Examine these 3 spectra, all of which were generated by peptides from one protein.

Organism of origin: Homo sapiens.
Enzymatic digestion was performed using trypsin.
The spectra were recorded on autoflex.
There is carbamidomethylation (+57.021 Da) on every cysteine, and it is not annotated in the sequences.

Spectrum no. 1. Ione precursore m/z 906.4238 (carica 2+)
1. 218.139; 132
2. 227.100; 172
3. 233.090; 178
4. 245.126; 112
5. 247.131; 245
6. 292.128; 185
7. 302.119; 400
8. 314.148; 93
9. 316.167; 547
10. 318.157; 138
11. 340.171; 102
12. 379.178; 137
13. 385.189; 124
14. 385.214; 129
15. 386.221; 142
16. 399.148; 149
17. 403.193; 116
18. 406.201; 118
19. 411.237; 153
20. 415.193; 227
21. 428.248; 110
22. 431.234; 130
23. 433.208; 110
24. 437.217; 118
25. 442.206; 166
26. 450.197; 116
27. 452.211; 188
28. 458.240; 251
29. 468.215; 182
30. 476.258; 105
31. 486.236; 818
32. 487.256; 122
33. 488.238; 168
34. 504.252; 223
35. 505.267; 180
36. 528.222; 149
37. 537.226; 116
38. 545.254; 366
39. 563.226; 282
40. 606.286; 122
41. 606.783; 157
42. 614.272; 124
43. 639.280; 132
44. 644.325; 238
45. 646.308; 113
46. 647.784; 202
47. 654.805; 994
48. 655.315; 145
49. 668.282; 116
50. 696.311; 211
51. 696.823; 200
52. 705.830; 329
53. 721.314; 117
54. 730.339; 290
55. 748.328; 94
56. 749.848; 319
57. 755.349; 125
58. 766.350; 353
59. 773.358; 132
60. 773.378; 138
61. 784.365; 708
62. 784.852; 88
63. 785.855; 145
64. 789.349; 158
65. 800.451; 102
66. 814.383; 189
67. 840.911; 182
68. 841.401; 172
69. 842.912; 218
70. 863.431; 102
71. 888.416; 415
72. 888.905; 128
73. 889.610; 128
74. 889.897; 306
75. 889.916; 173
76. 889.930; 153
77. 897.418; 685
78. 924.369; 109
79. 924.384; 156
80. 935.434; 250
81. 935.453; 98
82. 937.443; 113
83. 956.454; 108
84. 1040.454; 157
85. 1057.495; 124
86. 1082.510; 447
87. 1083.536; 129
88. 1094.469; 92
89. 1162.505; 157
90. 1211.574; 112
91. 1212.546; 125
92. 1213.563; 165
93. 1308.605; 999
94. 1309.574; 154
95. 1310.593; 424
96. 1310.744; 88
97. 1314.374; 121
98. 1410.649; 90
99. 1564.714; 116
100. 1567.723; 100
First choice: MLASTPEFYQVCHTK (near certain, 99%)
Fragment matches: internal YQ (292.128), b3 (316.167), b4-H2O (385.189), y3 (385.214), internal CHT (399.148), y7^2 (468.215), b5-H2O (486.236), b5 (504.252), y4-NH3 (528.222), y4 (545.254), y9^2 (606.286), y9^2 iso1 (606.783), y5 (644.325), y10^2 (654.805), y11-H2O^2 (696.311), y11-NH3^2 (696.823), b7 (730.339), y6-NH3 (755.349), y13^2 (784.365), y14^2 (840.911), prec-H2O^2 (897.418), y7 (935.434), y8 (1082.510), y9 (1211.574), y10 (1308.605), b13 (1564.714), y13 (1567.723)

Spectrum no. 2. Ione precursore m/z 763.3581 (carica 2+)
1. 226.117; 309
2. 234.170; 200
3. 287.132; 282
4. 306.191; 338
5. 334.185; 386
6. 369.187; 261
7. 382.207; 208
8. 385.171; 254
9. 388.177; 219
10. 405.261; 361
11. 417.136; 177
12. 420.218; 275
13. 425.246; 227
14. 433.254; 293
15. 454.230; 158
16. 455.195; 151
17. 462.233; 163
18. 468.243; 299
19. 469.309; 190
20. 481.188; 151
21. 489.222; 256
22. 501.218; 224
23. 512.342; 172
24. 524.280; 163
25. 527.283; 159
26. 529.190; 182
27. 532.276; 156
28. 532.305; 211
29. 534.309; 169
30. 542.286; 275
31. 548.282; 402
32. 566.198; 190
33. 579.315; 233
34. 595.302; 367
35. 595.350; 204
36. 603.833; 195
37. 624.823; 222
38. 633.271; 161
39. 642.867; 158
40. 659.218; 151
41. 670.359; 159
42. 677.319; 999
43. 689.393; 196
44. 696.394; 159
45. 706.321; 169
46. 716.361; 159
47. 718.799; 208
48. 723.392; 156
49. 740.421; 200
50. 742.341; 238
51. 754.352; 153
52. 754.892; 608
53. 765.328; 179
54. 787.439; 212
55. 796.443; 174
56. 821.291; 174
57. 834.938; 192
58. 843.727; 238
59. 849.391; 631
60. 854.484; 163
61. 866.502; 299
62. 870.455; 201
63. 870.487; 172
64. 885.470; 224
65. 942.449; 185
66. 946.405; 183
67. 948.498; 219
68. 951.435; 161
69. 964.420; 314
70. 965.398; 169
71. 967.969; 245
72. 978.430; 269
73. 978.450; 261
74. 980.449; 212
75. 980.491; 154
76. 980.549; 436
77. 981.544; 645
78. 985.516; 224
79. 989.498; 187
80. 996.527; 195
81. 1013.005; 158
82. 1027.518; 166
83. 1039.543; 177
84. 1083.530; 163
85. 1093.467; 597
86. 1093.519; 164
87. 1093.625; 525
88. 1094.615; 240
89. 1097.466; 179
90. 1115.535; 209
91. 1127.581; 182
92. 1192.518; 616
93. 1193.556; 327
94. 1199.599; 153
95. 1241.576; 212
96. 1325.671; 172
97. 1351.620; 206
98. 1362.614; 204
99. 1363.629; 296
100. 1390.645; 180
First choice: (+26)-HGIVEDWDLMER (very likely, 85%)
Fragment matches: y2-NH3 (287.132), a3 (306.191), b3 (334.185), a4 (405.261), internal DWD (417.136), b4 (433.254), y4 (548.282), b6 (677.319), prec-H2O^2 (754.352), y6 (849.391), y7-H2O (946.405), y7 (964.420), b8 (978.430), y8 (1093.467), y9 (1192.518), b11 (1351.620), y11 (1362.614), y11 iso1 (1363.629)

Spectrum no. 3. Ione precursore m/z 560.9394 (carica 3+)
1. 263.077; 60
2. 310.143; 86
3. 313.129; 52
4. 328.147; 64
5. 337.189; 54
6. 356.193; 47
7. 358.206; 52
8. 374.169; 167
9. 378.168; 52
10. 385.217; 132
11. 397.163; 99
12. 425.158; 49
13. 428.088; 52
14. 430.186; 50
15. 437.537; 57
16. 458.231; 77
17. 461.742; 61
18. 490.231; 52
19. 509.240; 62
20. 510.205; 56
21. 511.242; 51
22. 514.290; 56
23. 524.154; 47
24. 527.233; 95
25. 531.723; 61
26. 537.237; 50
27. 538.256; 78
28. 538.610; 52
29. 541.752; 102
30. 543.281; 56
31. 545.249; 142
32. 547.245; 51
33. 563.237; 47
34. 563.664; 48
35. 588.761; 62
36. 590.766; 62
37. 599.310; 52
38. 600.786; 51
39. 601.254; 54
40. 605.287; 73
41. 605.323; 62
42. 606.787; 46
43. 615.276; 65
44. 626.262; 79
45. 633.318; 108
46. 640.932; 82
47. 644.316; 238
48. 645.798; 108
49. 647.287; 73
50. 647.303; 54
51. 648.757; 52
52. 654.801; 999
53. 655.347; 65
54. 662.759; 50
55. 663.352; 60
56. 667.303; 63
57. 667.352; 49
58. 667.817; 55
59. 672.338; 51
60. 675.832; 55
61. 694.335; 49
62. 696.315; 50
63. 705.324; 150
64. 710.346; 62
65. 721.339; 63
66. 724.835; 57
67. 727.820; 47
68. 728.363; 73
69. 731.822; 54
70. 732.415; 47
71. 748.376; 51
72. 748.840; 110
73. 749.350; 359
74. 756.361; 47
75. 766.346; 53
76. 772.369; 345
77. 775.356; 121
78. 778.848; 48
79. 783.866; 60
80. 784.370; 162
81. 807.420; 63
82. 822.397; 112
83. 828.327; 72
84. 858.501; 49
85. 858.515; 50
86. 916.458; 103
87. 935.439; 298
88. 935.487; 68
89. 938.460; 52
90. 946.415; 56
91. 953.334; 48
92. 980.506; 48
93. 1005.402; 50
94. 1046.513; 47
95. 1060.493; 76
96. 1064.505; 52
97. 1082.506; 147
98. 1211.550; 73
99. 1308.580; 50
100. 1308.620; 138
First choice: LASTPEFYQVCHTK (near certain, 99%)
Fragment matches: internal TPE (328.147), internal PEF (374.169), y3 (385.217), internal VCH (397.163), y4-H2O (527.233), y8^2 (541.752), y4 (545.249), b6 (599.310), y5 (644.316), y10-H2O^2 (645.798), y10^2 (654.801), y11-H2O^2 (696.315), y11^2 (705.324), b7-H2O (728.363), y12^2 (748.840), y6 (772.369), y13-H2O^2 (775.356), y13^2 (784.370), y7 (935.439), y8-H2O (1064.505), y8 (1082.506), y9 (1211.550), y10 (1308.620)

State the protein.
Actin-related protein 3 (ACTR3, P61158).

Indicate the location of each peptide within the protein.
HGIVEDWDLMER (80-91), MLASTPEFYQVCHTK (383-397), LASTPEFYQVCHTK (384-397).

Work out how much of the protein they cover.
6% of the sequence (27 out of 418 residues).